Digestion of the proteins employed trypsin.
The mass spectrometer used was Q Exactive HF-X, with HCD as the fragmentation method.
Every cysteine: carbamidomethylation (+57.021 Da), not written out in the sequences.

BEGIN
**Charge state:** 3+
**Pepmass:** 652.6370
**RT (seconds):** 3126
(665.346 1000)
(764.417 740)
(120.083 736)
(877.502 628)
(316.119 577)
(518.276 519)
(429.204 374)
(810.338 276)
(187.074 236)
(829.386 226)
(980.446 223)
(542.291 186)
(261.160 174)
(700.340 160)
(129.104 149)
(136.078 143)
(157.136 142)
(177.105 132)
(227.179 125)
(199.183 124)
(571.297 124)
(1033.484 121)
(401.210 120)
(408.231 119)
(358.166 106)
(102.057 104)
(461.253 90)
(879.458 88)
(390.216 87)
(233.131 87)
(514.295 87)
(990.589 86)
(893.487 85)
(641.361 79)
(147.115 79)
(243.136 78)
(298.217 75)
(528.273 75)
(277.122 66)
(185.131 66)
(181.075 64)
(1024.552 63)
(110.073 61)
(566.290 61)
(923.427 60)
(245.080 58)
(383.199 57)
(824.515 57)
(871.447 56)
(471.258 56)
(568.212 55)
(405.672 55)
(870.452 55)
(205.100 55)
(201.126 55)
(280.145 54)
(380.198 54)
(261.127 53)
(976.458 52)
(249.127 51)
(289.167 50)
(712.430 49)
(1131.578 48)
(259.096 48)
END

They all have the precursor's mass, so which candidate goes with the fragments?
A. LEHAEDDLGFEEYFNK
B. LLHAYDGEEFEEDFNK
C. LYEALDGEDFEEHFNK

A, namely LEHAEDDLGFEEYFNK. Matched b and y ions: 13 for A, 4 for B and 3 for C.

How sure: 99%
Assignments: 120.083 (imm(F)) | 810.338 (b7) | 829.386 (y6) | 980.446 (b9) | 261.160 (y2) | 700.340 (y5) | 129.104 (y1-H2O) | 136.078 (imm(Y)) | 571.297 (y4) | 1033.484 (y8) | 408.231 (y3) | 102.057 (imm(E)) | 147.115 (y1) | 243.136 (b2) | 110.073 (imm(H)) | 923.427 (b8) | 405.672 (b7^2) | 380.198 (b3) | 976.458 (y7)
Looks chimeric with: ADEILVFGATGGR (2+), giving 187.074 (b2) | 289.167 (y3) | 316.119 (b3) | 390.216 (y4) | 429.204 (b4) | 461.253 (y5) | 518.276 (y6) | 542.291 (b5) | 641.361 (b6) | 665.346 (y7) | 764.417 (y8) | 877.502 (y9) | 990.589 (y10) | 1131.578 (b12)